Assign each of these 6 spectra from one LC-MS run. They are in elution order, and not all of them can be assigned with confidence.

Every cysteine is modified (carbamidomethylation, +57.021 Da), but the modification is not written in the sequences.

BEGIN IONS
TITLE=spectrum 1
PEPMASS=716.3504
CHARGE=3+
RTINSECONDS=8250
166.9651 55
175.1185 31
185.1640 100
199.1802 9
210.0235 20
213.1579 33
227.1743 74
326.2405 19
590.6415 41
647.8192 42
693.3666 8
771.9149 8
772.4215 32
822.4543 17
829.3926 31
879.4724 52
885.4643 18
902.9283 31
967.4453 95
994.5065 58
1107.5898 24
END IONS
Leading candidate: LVEFTFDHHDRNVDFVR with an M+1 precursor
Posterior probability: 0.90
Calculated monoisotopic mass: 2145.0392 Da
What each peak is:
y(1) 175.1185
a(2) 185.1640
b(2) 213.1579
y(10)^2 647.8192
y(13)^2 829.3926
y(14)^2 902.9283
y(15)^2 967.4453

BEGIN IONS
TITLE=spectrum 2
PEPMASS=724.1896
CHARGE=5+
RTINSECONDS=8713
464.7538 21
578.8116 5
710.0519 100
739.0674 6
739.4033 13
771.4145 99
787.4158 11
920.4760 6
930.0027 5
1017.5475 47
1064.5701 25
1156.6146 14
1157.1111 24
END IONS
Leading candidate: IAHPLAGANTAWVPSPTAATLHALHYHKVDVQAR with an M+3 precursor
Posterior probability: 0.60
Other contenders: something else, probability 0.40
What each peak is:
b(10)-H2O^2 464.7538
y(19)^3 710.0519
y(20)^3 739.0674
y(20)^3+i 739.4033
y(21)^3 771.4145
y(13)^2 787.4158
y(16)^2 930.0027
b(11) 1017.5475
y(19)^2 1064.5701
y(21)^2 1156.6146
y(21)^2+i 1157.1111

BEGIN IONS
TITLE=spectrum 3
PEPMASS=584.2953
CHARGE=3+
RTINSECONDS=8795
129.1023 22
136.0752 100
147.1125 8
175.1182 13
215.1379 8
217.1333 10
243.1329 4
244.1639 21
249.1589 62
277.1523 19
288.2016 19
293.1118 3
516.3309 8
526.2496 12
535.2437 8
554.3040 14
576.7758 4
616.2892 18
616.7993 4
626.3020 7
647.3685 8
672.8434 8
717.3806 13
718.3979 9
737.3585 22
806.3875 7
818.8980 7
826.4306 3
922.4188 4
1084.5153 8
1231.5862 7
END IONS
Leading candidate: LYELFEEAERPEPK with an M+1 precursor
Posterior probability: 0.99
Calculated monoisotopic mass: 1748.8621 Da
What each peak is:
y(1)-H2O 129.1023
immonium Y 136.0752
y(1) 147.1125
int EL-CO 215.1379
int EL 243.1329
y(2) 244.1639
a(2) 249.1589
b(2) 277.1523
int YE 293.1118
y(10)^2 616.2892
y(11)^2 672.8434
y(12)^2 737.3585
y(13)^2 818.8980
y(7) 826.4306
y(9) 1084.5153
y(10) 1231.5862

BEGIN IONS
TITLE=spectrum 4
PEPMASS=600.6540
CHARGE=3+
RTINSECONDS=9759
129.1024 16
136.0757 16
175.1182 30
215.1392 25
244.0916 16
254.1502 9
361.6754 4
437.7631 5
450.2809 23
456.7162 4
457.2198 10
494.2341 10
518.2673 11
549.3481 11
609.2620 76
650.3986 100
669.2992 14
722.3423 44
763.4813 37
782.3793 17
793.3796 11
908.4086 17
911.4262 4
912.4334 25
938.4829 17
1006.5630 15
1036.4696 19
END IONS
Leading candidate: HGDALDLADQITVFKR with an M+1 precursor
Posterior probability: 0.99
Calculated monoisotopic mass: 1797.9373 Da
What each peak is:
y(1) 175.1182
int IT 215.1392
int DQ 244.0916
b(7)^2 361.6754
y(7)-NH3^2 437.7631
y(3) 450.2809
b(5) 494.2341
y(4) 549.3481
b(6) 609.2620
y(5) 650.3986
b(7) 722.3423
y(6) 763.4813
b(8) 793.3796
b(9) 908.4086
y(8) 1006.5630
b(10) 1036.4696

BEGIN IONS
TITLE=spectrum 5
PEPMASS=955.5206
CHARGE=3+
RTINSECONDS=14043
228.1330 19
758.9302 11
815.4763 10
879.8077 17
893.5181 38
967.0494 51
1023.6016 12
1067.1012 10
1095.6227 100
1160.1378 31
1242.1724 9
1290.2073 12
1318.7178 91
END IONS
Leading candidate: VQGPYEGSLFGVIGTARPQTLLAYGLR with an M+1 precursor
Posterior probability: 0.60
Other contenders: VQGPYEGSLFGVIGTAQPRTLLAYGLR with an M+1 precursor, probability 0.25; something else, probability 0.15
Another sequence also explains some of the peaks.
What each peak is (best match):
b(2) 228.1330
y(14)^2 758.9302
y(15)^2 815.4763
y(17)^2 893.5181
y(18)^2 967.0494
y(19)^2 1023.6016
y(20)^2 1067.1012
y(21)^2 1095.6227
y(22)^2 1160.1378
y(24)^2 1290.2073
y(25)^2 1318.7178

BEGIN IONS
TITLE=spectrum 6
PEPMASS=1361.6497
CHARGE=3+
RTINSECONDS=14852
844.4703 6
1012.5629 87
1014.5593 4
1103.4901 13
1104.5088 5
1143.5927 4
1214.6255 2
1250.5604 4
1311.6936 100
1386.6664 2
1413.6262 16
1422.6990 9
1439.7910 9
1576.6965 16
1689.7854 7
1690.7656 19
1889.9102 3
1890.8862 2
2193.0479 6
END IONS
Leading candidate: KMTEEQQDIFYYITVMNESYQQPAMPAGVEEGIIK with an M+2 precursor
Posterior probability: 0.85
Other contenders: something else, probability 0.15
Calculated monoisotopic mass: 4079.9206 Da
What each peak is:
y(8) 844.4703
y(10) 1012.5629
b(9) 1103.4901
y(11) 1143.5927
y(12) 1214.6255
b(10) 1250.5604
y(13) 1311.6936
b(11) 1413.6262
y(14)-NH3 1422.6990
b(12) 1576.6965
b(13) 1689.7854
b(15) 1889.9102

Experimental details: Species sampled: Pseudomonas putida KT2440. Conditions of this sample: strain: PaW85 (KT2440 isogenic); material: whole cells; genotype: rluA deletion; medium: M9 glucose + casamino acids; time: mid-log phase. Digestion protease: trypsin. MS/MS acquired on LTQ Orbitrap XL.